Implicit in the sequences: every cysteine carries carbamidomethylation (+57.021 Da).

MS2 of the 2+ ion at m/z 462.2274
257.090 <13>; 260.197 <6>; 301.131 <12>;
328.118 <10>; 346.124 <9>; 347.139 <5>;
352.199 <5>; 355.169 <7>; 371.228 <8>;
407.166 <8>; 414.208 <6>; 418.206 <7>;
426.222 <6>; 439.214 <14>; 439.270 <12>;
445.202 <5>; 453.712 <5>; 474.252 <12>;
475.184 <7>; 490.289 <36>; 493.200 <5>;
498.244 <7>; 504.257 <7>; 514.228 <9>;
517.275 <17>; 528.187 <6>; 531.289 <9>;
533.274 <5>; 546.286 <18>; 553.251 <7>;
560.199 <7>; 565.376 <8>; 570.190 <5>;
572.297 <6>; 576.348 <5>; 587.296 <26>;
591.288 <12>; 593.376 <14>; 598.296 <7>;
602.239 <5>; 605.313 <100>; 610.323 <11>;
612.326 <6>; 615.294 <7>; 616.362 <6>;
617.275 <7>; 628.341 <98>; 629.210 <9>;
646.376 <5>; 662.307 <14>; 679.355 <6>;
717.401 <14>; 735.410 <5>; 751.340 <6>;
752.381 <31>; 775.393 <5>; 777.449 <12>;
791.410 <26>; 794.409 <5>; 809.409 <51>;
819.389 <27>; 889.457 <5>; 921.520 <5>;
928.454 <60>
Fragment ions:
* 260.197 = y2 +IK
* 490.289 = y4 +TE
* 605.313 = y5 +D
* 752.381 = y6 +F
* 809.409 = y7 +G
* 371.228 = y3-18
* 587.296 = y5-18
* 301.131 = b3-18
* 453.712 = prec-17^2
* 346.124 = int DTE
Match: NGFDTEIK
Confidence in the match: 99%
Formula: C40H62N10O15
Monoisotopic mass: 922.4396 Da
Neutral mass: 922.440 Da
Order not fixed by the main ion series: T5-E6, I7-K8
Another precursor seems to contribute: KITIHYPEQVR/3 at m/z 461.93, with y4 531.289, b5 593.376, y5 628.341, y6 791.410

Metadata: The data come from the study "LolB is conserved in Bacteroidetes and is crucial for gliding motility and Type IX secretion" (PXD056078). The biological source of the sample is Flavobacterium johnsoniae. Protease for the digest: trypsin. What were the spectra measured on? timsTOF Pro.